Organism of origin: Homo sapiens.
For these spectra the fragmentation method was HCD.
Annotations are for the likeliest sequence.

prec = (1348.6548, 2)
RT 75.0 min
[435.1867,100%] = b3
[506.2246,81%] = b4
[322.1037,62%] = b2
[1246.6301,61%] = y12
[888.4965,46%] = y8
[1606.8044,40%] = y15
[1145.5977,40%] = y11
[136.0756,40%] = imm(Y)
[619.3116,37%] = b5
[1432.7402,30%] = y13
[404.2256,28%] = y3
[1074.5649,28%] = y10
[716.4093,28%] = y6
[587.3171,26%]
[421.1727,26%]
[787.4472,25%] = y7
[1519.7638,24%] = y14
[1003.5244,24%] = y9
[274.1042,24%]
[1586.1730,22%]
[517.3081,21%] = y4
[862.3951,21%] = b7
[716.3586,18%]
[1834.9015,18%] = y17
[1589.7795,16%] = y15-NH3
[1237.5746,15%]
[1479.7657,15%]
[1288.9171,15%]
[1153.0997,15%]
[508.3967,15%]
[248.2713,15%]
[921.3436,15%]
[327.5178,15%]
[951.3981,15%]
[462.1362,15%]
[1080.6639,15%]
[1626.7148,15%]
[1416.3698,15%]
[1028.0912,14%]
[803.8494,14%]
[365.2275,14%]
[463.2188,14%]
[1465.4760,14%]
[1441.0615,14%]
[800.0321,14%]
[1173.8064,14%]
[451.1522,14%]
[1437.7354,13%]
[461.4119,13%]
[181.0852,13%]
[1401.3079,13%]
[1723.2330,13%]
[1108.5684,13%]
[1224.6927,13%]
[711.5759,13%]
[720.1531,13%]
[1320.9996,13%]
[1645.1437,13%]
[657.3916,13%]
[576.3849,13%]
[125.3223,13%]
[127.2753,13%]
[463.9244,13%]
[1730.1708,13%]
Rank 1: [Carbamyl]-DYIALNEDLSSWTAADTAAQITQR
Certainty: 90%
Modifications: carbamylation on the N-terminus | Theoretical neutral mass: 2695.2726 Da | Error: +8.3 ppm | Neutral mass: 2695.295 Da | Order not fixed by the main ion series: D1-Y2, N6-E7, D8-L9, A19-Q20, T22-R24